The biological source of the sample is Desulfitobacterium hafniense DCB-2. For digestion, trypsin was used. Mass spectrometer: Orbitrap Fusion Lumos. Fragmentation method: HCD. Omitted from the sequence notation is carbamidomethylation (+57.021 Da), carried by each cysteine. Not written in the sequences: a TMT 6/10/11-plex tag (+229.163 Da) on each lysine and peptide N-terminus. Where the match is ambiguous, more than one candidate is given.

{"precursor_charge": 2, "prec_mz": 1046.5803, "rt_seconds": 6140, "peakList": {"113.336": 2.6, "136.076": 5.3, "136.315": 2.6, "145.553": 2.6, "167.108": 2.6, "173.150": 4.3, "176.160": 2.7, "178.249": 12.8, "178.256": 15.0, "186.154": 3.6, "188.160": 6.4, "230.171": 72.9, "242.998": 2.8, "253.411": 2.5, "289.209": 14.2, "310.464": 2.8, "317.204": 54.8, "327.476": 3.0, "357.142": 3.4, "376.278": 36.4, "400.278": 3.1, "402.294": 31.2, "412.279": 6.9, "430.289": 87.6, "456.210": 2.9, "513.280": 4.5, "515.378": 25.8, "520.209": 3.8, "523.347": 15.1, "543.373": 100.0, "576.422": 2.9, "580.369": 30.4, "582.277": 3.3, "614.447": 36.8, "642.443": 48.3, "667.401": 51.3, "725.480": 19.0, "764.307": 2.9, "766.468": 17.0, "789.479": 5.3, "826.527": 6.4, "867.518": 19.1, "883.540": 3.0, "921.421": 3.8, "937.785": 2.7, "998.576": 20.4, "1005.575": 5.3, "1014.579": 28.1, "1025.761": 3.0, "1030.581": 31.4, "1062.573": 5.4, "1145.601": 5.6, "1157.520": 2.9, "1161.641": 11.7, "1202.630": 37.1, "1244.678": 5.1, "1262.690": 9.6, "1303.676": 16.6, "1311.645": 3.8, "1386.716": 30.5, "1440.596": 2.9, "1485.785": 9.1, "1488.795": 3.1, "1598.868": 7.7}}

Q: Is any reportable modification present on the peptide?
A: Yes, modified as follows: oxidation on M5.

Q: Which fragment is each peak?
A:
- 376.278: y1+
- 523.347: y2+
- 580.369: y3+
- 667.401: y4+
- 766.468: y5+
- 867.518: y6+
- 1030.581: y7+
- 1145.601: y8+
- 1202.630: y9+
- 1303.676: y10+
- 317.204: b1+
- 430.289: b2+
- 543.373: b3+
- 642.443: b4+
- 789.479: b5+
- 1062.573: b8+
- 1386.716: y11-CH4SO+
- 1485.785: y12-CH4SO+
- 1598.868: y13-CH4SO+
- 412.279: b2-H2O+
- 725.480: b5-CH4SO+
- 826.527: b6-CH4SO+
- 998.576: b8-CH4SO+
- 1161.641: b9-CH4SO+
- 1262.690: b10-CH4SO+
- 289.209: a1+
- 402.294: a2+
- 515.378: a3+
- 614.447: a4+
- 1014.579: parent-CH4SO++
- 136.076: immonium Y
- 230.171: tag ion

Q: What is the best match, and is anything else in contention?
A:
- SLLVM(ox)TGDYTVSGFK	secure

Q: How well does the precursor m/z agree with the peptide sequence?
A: The error is +6.3 ppm relative to the theoretical m/z of 1046.5737.